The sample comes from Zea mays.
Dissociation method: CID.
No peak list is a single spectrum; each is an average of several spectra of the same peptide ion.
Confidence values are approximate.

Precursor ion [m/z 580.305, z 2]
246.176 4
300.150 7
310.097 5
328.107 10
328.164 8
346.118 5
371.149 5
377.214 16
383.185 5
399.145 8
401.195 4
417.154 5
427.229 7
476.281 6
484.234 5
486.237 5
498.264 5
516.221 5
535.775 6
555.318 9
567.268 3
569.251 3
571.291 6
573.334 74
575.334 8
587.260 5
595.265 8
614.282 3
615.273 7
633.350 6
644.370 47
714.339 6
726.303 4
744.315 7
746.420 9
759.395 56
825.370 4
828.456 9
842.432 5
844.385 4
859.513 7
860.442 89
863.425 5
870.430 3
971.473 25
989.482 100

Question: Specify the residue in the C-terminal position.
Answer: K, that is, lysine.

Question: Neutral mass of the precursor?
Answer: Using (m/z − 1.00728) × 2, the mass is 1158.595 Da.

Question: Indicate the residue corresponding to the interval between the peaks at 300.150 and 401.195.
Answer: Spacing 101.045 -> threonine (T), residue mass 101.048.

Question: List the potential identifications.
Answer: AVETDAPVMVK
Estimated confidence: firm

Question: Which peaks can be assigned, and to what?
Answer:
y(2)	246.176
b(3)	300.150
internal-ETD-H2O	328.107
internal-PVM	328.164
internal-ETD	346.118
y(3)	377.214
b(4)-H2O	383.185
b(4)	401.195
internal-ETDA	417.154
internal-PVMV	427.229
y(4)	476.281
y(9)-H2O^2+	486.237
b(5)	516.221
y(10)-H2O^2+	535.775
b(6)-H2O	569.251
p-H2O^2+	571.291
y(5)	573.334
b(6)	587.260
y(6)	644.370
y(7)	759.395
y(8)-H2O	842.432
y(8)	860.442
y(9)-H2O	971.473
y(9)	989.482

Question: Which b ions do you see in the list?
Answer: b3, b4, b5 and b6.

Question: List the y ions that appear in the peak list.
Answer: y2, y3, y4, y5, y6, y7, y8 and y9.

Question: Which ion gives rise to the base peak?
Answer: The m/z 989.482 peak is y(9), meaning the last 9 residues (ETDAPVMVK), charge 1+.

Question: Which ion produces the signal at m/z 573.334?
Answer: Peak m/z 573.334 -> y(5): the last 5 residues (PVMVK), charge 1+.